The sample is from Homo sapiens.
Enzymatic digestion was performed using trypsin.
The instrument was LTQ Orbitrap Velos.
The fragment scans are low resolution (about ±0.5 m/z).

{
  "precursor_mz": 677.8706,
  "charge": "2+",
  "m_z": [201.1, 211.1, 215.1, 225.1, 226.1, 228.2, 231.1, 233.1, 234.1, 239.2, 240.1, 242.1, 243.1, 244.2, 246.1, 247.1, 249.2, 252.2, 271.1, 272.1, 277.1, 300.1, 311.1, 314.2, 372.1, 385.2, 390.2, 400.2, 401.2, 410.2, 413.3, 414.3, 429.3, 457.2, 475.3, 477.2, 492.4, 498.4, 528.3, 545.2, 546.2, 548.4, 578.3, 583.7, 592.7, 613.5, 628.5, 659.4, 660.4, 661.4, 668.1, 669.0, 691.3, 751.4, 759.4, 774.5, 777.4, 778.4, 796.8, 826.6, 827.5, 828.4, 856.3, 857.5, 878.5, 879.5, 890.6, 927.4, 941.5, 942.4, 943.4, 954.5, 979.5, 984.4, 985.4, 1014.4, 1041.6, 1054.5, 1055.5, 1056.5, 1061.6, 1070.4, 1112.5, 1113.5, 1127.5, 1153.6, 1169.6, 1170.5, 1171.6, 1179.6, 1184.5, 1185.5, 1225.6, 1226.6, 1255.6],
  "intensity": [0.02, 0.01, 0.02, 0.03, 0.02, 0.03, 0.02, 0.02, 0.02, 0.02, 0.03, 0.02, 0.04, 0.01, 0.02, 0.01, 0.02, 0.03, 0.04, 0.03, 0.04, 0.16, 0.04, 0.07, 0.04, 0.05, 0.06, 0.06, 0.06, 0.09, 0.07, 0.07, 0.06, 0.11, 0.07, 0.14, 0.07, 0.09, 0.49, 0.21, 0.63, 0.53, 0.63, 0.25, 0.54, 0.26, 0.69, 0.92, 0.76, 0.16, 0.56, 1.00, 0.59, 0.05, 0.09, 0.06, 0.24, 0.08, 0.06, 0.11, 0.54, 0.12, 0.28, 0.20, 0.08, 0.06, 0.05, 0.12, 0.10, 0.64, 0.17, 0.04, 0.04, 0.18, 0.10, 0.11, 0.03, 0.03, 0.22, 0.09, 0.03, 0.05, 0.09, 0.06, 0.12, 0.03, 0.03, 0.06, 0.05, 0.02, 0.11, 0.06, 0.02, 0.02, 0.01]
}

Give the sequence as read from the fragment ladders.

Precursor m/z 677.8706 at 2+ works out to 1353.727 Da neutral mass.

y series from the C-terminal end, starting value H2O + H+ (19.018):
y? 314.2: +295.2 = a stretch of undetermined residues
y? 477.2: +163.0 = Y
y? 578.3: +101.1 = T
y? 691.3: +113.0 = L/I
y? 827.5: +136.2 = a stretch of undetermined residues
y? 942.4: +114.9 = D
y? 1055.5: +113.1 = L/I
y? 1184.5: +129.0 = E
From the last y ion up to MH+: 170.2 = maybe A + V, or G + L/I; order not shown

From a start of one proton (1.007), the b ions read from the N-terminal end:
b? 300.1: +299.1 = maybe L/I + W; order not shown
b? 413.3: +113.2 = L/I
b? 777.4: +364.1 = a stretch of undetermined residues
b? 878.5: +101.1 = T
b? 1041.6: +163.1 = Y
b? 1170.5: +128.9 = E
(MH+ - H2O) less the final b ion: 166.2 = a stretch of undetermined residues

What the steps support is {170.2}ELD{136.2}LTYE{166.2}; they leave the rest open. L stands for leucine or isoleucine, which have the same mass.

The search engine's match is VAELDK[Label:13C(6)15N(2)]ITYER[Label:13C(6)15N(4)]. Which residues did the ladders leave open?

VA accounts for the 170.2 gap (calc. 170.106).
K[Label:13C(6)15N(2)] accounts for the 136.2 gap (calc. 136.109).
R[Label:13C(6)15N(4)] accounts for the 166.2 gap (calc. 166.109).
Peptide mass: 1353.726 Da (calculated).

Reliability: 99%
Fragment annotation:
ion	m/z
y2	314.2
y3	477.2
y4	578.3
y5	691.3
y6	827.5
y7	942.4
y8	1055.5
y9	1184.5
y9^2+	592.7
y10^2+	628.5
b3	300.1
b4	413.3
b7	777.4
b8	878.5
b9	1041.6
b10	1170.5
b7-H2O	759.4
b10-NH3	1153.6
a4	385.2
b5 or y8^2+	528.3
prec-H2O^2+	669.0
b7 13C	778.4
y6 13C	828.4
y7 13C	943.4
y8 13C	1056.5
b10 13C	1171.6
y9 13C	1185.5